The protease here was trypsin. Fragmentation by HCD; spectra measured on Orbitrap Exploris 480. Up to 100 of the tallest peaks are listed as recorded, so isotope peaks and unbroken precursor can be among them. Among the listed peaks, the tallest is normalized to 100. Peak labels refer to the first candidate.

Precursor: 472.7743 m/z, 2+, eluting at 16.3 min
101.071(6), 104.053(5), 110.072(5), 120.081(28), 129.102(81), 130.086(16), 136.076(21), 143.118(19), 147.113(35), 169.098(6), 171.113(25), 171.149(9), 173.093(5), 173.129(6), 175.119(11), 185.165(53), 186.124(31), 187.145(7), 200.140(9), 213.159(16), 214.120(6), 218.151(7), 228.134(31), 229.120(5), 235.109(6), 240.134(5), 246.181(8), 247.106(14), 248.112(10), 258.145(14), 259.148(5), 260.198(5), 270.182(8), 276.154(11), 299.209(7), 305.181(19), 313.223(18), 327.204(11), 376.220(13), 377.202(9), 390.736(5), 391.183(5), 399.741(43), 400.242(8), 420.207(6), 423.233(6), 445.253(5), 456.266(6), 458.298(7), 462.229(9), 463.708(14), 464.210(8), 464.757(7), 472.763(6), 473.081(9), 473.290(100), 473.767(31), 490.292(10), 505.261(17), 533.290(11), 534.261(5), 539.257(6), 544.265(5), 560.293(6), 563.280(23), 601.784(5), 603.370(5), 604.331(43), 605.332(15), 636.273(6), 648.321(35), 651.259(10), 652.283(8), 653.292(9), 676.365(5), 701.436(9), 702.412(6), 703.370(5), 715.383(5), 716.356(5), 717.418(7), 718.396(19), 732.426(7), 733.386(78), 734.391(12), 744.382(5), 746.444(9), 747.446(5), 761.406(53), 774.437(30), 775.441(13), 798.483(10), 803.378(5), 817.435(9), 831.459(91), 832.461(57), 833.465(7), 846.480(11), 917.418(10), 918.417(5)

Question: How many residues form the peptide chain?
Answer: Residues: 10.

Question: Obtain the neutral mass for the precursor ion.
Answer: 943.534 Da; that is (m/z − 1.00728) times 2.

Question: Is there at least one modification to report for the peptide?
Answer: No, none.

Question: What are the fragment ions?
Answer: y1-H2O 129.10, y1-NH3 130.09, a2 143.12, y1 147.11, b2 171.11, a3 200.14, y2 218.15, b3 228.13, int. GIV 270.18, y3 305.18, int. GGIV 327.20, y4 376.22, y5 505.26, y6 604.33, y6 isotope 605.33, y7 717.42, y8 774.44, y8 isotope 775.44, y9 831.46, y9 isotope 832.46, y9 2nd isotope 833.47

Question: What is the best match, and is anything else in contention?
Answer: IGGIVEASAK
How sure: high, 99%
Lower-ranked matches: none found

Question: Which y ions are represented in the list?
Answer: y1, y2, y3, y4, y5, y6, y7, y8 and y9.

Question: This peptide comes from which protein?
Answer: Peptidase M28 (Celly_2538, F0RIL1, Cellulophaga lytica), residues 366 to 375.

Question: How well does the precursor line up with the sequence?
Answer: Compared with the calculated m/z (472.7742), the error amounts to +0.2 ppm.